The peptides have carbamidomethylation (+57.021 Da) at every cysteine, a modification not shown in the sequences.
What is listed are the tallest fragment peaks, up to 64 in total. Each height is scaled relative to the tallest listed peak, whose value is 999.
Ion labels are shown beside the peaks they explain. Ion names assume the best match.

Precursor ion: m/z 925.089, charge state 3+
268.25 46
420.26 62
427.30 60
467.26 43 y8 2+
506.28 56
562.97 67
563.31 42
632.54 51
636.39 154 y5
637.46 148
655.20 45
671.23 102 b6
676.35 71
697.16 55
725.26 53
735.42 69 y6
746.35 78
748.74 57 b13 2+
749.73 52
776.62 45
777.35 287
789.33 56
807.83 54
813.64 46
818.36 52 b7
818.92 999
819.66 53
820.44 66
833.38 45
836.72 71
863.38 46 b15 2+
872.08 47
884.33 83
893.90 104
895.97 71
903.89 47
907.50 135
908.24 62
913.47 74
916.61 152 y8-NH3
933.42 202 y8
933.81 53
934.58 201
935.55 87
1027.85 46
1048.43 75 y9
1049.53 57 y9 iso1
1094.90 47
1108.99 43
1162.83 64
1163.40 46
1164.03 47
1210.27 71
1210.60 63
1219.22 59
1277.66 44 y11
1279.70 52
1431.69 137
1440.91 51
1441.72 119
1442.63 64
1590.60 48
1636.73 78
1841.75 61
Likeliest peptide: DPSKDQFSQNSVYDNDPTVANIYR - 99%
Modifications: none
Explained intensity: 18%
Protein: non-specific serine/threonine protein kinase (AB1Y20_019401, A0AB34JUI1)
Protein positions: 308-331

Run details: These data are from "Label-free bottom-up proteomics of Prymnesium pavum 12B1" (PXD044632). This sample is of Prymnesium parvum origin. The peptides result from digestion with trypsin. Run on Orbitrap Fusion, fragmented with CID. Fragment tolerance: 0.5 m/z.